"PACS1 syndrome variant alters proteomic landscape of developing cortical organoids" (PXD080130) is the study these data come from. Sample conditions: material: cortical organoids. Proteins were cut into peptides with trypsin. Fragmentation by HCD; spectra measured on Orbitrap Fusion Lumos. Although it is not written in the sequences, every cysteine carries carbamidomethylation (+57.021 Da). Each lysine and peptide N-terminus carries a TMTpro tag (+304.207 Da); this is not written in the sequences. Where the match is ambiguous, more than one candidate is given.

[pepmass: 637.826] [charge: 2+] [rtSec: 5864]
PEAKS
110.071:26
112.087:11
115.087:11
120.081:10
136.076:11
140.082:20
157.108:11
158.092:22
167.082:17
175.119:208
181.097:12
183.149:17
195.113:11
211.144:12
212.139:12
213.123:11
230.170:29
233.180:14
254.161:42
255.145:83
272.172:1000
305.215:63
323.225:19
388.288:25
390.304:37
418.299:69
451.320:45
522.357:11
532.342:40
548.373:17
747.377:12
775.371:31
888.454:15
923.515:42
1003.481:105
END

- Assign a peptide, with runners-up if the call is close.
  LNY[+79.9663]LDPR
Confidence in the match: very strong, 99%

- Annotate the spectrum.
  175.119 y1, 272.172 y2, 418.299 b1, 532.342 b2, 775.371 b3, 888.454 b4, 1003.481 b5, 157.108 y1-H2O, 158.092 y1-NH3, 254.161 y2-H2O, 255.145 y2-NH3, 390.304 a1, 747.377 a3, 112.087 imm(R-NH3), 136.076 imm(Y), 305.215 cleaved tag